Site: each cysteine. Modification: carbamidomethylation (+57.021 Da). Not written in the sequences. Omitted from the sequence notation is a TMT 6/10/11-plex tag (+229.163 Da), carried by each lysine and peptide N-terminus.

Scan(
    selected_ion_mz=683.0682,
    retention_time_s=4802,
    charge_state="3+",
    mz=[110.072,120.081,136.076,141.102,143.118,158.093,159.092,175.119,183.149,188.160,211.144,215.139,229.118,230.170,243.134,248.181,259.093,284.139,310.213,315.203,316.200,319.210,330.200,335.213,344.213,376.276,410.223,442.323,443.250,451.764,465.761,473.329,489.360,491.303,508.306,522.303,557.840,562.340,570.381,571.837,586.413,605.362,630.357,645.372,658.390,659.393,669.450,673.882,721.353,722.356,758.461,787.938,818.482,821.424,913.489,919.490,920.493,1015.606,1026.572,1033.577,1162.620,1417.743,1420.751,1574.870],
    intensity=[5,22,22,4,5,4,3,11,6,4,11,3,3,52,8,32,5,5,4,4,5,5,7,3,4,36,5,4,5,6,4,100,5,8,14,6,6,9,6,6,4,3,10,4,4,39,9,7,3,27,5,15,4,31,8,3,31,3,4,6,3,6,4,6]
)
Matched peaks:
y(1): 376.276
y(2): 473.329
y(5): 758.461
b(1): 344.213
b(5)++: 465.761
b(6)++: 522.303
b(7)++: 571.837
b(8)++: 645.372
b(9)++: 673.882
b(11): 1574.870
b(11)++: 787.938
b(3)-NH3: 630.357
b(5)-NH3: 913.489
b(6)-NH3: 1026.572
imm F: 120.081
imm W: 159.092
tag ion: 230.170
Proposed sequence: NFRPWIVFGLDPK
Certainty: near certain
Precursor mass error: +0.4 ppm; Cleavages seen: 8 of 12; Protein: Heat shock protein DnaJ-like (Synpcc7942_2306, Q31KT3); Taxon: Synechococcus elongatus; Observed mass: 2046.183 Da; Residues whose order the peaks leave open: F2-W5, L10-D11
Apparently also in the isolation window: TEFDVVLEEVPADK, 3+, precursor 683.71. Ions: y(2) 491.303, y(3) 562.340, y(4) 659.393, b(4) 722.356, b(5) 821.424, b(6) 920.493, b(7) 1033.577, b(8) 1162.620

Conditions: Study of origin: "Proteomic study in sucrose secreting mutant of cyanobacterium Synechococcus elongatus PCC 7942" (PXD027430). The sample originates from Synechococcus elongatus PCC 7942 = FACHB-805. Sample conditions: strain: PCC 7942. Enzyme used for proteolysis: trypsin. The instrument used was Q Exactive HF.